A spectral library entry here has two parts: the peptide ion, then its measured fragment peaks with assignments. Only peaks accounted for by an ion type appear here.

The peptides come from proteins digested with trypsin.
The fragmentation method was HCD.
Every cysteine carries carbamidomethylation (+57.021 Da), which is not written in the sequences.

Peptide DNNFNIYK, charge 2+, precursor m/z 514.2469
120.081 = 23 = imm F / 129.102 = 62 = y1-H2O / 130.087 = 54 = y1-NH3
136.076 = 47 = imm Y / 147.113 = 100 = y1 / 202.083 = 8 = a2
212.067 = 14 = b2-H2O / 213.051 = 12 = b2-NH3 / 230.078 = 28 = b2
310.177 = 47 = y2 / 327.095 = 7 = b3-NH3 / 376.161 = 11 = internal-NNF
423.260 = 12 = y3 / 537.306 = 17 = y4 / 684.376 = 16 = y5
781.381 = 6 = y6-NH3 / 798.419 = 24 = y6
How sure: very strong

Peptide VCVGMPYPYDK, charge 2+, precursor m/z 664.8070
147.113 = 19 = y1 / 232.112 = 33 = a2 / 233.130 = 9 = internal-PY-CO
260.107 = 68 = b2 / 261.125 = 11 = internal-PY / 262.140 = 16 = y2
317.128 = 18 = internal-CVG / 359.178 = 4 = b3 / 376.151 = 15 = internal-PYD
416.201 = 8 = b4 / 425.203 = 5 = y3 / 448.168 = 5 = internal-CVGM
504.246 = 6 = y4-H2O / 522.257 = 100 = y4 / 636.272 = 6 = internal-PYPYD
685.322 = 8 = y5 / 764.365 = 4 = y6-H2O / 782.373 = 61 = y6
913.417 = 7 = y7 / 970.439 = 36 = y8 / 1069.504 = 30 = y9
1229.544 = 5 = y10
How sure: very strong